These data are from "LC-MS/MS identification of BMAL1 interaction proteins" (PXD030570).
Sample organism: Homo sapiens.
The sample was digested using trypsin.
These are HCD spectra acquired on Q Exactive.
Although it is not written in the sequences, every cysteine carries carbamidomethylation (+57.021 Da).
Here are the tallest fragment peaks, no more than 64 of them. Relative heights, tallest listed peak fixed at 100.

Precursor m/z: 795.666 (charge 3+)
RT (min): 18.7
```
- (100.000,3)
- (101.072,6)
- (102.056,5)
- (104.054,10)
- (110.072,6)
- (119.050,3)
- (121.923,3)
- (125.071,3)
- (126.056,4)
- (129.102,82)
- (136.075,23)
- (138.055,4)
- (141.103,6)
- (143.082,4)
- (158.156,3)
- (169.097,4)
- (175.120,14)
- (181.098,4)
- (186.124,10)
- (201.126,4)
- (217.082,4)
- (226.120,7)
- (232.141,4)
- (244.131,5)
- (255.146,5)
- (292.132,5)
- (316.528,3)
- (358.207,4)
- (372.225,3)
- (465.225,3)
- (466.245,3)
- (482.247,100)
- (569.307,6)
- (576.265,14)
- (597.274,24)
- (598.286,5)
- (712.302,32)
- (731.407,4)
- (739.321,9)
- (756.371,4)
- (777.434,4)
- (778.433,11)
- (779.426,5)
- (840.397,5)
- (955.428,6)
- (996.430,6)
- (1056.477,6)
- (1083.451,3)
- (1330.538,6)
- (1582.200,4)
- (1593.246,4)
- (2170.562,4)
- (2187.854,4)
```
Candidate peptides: {"KGSSTDYQESMDTDKDDPH(ox)GR": "favoured", "KGSSTDYQESMDTDKDDP(ox)HGR": "outside chance"}
The site of the modification is ambiguous.
Protein match: Basic helix-loop-helix ARNT-like protein 1 (BMAL1, O00327) | Location: 40-60 | Neutral mass: 2383.976 Da
Peaks accounted for under the best match:
- 101.072: imm Q
- 102.056: imm E
- 104.054: imm M
- 110.072: imm H
- 136.075: imm Y
- 169.097: b2-NH3
- 175.120: y1
- 186.124: b2
- 217.082: int(TD)
- 232.141: y2
- 244.131: int(DK)
- 255.146: b3-H2O
- 292.132: int(YQ)
- 465.225: y4-NH3
- 482.247: y4
- 576.265: b6
- 597.274: y5
- 712.302: y6
- 739.321: b7
- 840.397: y7
- 955.428: y8
- 996.430: b9
- 1056.477: y9
- 1083.451: b10